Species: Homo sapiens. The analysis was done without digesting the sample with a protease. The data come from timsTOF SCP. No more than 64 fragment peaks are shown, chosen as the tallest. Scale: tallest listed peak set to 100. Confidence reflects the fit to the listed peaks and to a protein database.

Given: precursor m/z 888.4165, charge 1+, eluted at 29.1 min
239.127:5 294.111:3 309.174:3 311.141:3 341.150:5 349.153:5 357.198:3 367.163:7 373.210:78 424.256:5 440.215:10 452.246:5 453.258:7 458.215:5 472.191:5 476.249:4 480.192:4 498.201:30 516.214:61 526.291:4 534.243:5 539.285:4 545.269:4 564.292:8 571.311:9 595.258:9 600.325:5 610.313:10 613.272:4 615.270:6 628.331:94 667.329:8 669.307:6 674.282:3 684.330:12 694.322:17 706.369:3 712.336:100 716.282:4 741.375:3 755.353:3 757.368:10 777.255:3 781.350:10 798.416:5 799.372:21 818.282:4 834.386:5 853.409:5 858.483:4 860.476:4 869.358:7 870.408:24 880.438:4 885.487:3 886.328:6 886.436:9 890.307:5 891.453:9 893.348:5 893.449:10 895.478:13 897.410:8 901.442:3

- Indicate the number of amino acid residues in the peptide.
  It contains 9 residues.

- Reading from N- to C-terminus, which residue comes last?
  A = alanine.

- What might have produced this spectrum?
  MEGPTPVSA 99%

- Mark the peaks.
  373.210  y4
498.201  b5-H2O
516.214  b5
571.311  y6
595.258  b6-H2O
613.272  b6
628.331  y7
694.322  b7-H2O
712.336  b7
757.368  y8
781.350  b8-H2O
799.372  b8
870.408  precursor-H2O

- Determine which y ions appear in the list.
  y4, y6, y7 and y8.

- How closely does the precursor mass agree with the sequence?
  The error is +3.8 ppm, given a calculated m/z of 888.4131.

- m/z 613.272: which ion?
  m/z 613.272: b6, the first 6 residues (MEGPTP), charge 1+.

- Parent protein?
  NADH-ubiquinone oxidoreductase chain 5 (MT-ND5, P03915), residues 237 to 245.